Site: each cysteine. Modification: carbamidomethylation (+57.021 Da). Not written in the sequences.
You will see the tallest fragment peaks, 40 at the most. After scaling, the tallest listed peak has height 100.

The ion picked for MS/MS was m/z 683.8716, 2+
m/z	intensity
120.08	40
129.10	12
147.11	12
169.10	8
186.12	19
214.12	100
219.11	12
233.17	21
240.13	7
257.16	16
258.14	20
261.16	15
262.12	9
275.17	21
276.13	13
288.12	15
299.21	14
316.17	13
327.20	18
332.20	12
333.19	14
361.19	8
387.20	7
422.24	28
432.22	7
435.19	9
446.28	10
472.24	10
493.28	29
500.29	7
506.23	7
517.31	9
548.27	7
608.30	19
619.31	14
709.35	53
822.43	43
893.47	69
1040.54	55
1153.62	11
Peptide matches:
1) GGVLFAITDAFQK | very strong, 99%
Molecular formula: C64H99N15O18; Bonds covered: 10 of 12; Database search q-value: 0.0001; Protein's organism: Homo sapiens; Observed mass: 1365.729 Da; Stretches of unproven order: G1-V3
Interpreted peaks: 147.11 -> y1 | 275.17 -> y2 | 422.24 -> y3 | 493.28 -> y4 | 608.30 -> y5 | 709.35 -> y6 | 822.43 -> y7 | 893.47 -> y8 | 1040.54 -> y9 | 1153.62 -> y10 | 214.12 -> b3 | 327.20 -> b4 | 129.10 -> y1-18 | 257.16 -> y2-18 | 258.14 -> y2-17 | 186.12 -> a3 | 299.21 -> a4 | 219.11 -> internal FA | 233.17 -> internal LF-28 | 261.16 -> internal LF | 276.13 -> internal FQ | 288.12 -> internal TDA | 332.20 -> internal LFA | 435.19 -> internal TDAF | 120.08 -> Imm-F

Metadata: The specimen is from Homo sapiens. Recorded for this sample: material: urine; method: Orbitrap Exploris 480, FAIMS 3 compensation voltages, 180 min gradient. Cleaved with trypsin. Dissociation method: HCD.